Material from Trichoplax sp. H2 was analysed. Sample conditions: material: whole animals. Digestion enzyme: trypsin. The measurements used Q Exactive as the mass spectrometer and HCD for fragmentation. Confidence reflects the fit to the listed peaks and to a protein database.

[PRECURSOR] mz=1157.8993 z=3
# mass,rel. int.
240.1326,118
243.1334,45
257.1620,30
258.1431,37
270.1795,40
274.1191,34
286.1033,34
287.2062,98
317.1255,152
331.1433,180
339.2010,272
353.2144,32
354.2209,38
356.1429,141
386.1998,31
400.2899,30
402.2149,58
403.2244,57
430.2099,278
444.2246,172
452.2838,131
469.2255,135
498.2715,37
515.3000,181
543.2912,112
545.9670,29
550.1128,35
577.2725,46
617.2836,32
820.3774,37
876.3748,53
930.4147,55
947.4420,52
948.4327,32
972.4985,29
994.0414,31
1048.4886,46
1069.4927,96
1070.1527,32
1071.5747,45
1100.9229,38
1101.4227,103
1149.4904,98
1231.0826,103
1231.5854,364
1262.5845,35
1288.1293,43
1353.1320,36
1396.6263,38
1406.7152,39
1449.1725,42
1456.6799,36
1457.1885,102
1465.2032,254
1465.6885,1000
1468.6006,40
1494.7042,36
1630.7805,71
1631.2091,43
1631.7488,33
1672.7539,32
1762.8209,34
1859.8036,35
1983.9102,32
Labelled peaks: 257.1620 (y2-H2O), 258.1431 (y2-NH3), 270.1795 (b3), 317.1255 (VGC(+57.02) internal), 331.1433 (GC(+57.02)I internal), 356.1429 (PEE internal), 386.1998 (y3-NH3), 402.2149 (a4), 403.2244 (y3), 430.2099 (b4), 469.2255 (IPEE internal), 515.3000 (a5), 543.2912 (b5), 930.4147 (y8-NH3), 947.4420 (y8), 1149.4904 (y10), 1231.0826 (y23 2+), 1262.5845 (y11), 1456.6799 (y27-NH3 2+), 1457.1885 (y27-NH3 2+ M+1), 1465.2032 (y27 2+)
Proposed peptide: LVGC(+57.02)IPEEIPVGLHVGMFSSSISDQGTEEQQK
Match confidence: probable
Modifications: carbamidomethylation on C4 | Calculated monoisotopic mass: 3470.6698 Da | Share of listed intensity explained: 37% | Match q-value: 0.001 | Precursor neutral mass: 3470.676 Da | Order not shown by the fragments: L1-G3, P6-I9, P10-S21, S23-D24, Q25-E29, Q30-K32